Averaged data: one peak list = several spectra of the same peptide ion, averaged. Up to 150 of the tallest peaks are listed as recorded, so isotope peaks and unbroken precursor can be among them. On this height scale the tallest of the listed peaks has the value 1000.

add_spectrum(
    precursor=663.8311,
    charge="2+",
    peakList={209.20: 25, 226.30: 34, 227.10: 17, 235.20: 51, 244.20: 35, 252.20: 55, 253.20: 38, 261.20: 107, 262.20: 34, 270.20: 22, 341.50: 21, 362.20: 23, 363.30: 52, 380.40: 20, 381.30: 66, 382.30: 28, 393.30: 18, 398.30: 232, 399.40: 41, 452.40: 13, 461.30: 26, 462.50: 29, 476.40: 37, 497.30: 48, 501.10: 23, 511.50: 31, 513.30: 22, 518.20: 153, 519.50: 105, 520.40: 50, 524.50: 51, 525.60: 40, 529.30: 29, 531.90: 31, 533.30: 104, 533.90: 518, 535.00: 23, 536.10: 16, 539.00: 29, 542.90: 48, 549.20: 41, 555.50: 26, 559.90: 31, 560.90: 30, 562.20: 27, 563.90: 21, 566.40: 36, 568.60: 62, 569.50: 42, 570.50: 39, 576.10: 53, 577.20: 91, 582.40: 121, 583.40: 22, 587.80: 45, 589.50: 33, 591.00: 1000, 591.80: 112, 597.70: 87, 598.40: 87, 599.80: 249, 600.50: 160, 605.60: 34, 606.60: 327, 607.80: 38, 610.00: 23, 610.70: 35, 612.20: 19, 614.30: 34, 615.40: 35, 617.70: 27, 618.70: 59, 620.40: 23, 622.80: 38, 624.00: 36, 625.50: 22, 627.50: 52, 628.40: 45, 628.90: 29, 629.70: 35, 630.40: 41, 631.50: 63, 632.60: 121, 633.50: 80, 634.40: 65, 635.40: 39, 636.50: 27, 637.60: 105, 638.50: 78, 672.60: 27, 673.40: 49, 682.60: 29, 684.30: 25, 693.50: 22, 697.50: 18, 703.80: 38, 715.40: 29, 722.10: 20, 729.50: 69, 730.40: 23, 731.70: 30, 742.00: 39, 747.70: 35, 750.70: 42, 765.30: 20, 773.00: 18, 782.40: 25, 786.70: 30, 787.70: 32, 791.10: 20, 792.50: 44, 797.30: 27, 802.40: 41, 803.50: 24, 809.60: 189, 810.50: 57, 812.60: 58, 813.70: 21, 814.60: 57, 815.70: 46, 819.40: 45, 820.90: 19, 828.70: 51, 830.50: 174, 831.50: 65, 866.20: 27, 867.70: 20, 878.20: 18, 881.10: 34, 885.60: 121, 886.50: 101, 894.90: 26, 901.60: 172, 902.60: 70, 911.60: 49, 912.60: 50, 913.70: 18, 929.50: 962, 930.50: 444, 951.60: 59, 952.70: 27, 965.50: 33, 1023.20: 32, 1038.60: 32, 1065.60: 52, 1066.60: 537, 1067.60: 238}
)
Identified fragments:
a2	235.20
y2	261.20
b3	362.20
y3	398.30
y3 13C	399.40
y4	497.30
b4	518.20
b9^2+	533.90
b10^2+	591.00
y5	598.40
y10^2+	606.60
b5	615.40
b6	729.50
b6 13C	730.40
y7	809.60
y7 13C	810.50
b7	830.50
b7 13C	831.50
a8	901.60
b8	929.50
b8 13C	930.50
b9	1066.60
b9 13C	1067.60
Plausible peptides: {"DFVRPNTVHNQ": "99%"}
Chemical formula: C57H87N19O18
Calculated mass: 1325.6476 Da
Matched intensity: 51%
Bond coverage: 9 of 10
Source protein: Large ribosomal subunit protein mL57 (mrp15, Q9Y7Z7)
Residues whose order the peaks leave open: F2-V3

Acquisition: Sample: Schizosaccharomyces pombe. Fragmented using CID. Low-resolution MS/MS; allow 0.5 m/z on fragment masses.